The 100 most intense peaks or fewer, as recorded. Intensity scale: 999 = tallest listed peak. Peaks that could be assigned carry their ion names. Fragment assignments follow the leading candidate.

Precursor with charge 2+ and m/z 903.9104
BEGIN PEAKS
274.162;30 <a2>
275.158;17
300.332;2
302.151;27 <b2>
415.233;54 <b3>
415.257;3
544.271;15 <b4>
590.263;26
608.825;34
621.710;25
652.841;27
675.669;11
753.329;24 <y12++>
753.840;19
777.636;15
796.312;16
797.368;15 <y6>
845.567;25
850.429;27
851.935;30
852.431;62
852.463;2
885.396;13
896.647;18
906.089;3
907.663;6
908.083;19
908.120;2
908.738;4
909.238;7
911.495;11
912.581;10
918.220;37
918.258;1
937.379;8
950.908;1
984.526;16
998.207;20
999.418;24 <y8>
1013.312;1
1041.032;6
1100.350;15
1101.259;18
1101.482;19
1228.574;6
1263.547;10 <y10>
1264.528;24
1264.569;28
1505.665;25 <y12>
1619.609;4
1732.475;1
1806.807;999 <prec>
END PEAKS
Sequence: (+57.02)-MLLEYTDSSYDEKR 0.35

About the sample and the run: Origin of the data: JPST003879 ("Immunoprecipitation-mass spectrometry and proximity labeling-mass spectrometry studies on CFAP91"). The sample analysed here came from Mus musculus. Sample details: method: nanoLC-MS/MS, timsTOF Pro. Enzymatic digestion was performed using trypsin.